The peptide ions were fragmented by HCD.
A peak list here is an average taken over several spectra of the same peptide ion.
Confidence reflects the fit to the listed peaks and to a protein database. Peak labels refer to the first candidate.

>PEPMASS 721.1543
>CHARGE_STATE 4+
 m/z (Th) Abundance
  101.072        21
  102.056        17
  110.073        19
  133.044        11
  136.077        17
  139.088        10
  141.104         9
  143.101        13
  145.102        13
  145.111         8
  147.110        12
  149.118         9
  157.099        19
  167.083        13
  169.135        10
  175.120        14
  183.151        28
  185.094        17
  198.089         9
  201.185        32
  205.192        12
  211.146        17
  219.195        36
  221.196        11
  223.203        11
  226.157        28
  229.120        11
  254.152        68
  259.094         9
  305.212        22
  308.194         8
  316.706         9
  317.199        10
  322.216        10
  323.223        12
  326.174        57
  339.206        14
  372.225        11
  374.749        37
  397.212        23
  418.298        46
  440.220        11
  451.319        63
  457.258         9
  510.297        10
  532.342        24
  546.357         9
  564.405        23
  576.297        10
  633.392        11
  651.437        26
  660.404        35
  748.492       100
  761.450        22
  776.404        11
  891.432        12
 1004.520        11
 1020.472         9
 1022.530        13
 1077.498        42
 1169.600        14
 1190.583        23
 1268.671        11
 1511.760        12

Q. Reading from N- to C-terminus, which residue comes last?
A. Lysine, i.e. K.

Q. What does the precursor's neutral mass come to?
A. 2880.588 Da, where the mass equals 4 times (m/z − 1.00728).

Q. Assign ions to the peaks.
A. 451.319 y1; 564.405 y2; 651.437 y3; 748.492 y4; 374.749 y4(2+); 418.298 b1; 532.342 b2; 633.392 b3; 761.450 b4; 1022.530 b6; 1169.600 b7; 1268.671 b8; 1511.760 b10; 1004.520 b6-H2O; 326.174 int PLD; 397.212 int PLDA; 440.220 int VENP; 510.297 int PLDAL; 101.072 Q immonium; 102.056 E immonium; 133.044 C(cam) immonium; 305.212 tag ion

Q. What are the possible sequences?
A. [+304.2054]-INTQC[+57.0215]TFVENPLDALIPSLK[+304.2054]
P(correct): 99%

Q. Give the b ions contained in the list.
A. b1, b2, b3, b4, b6, b7, b8 and b10.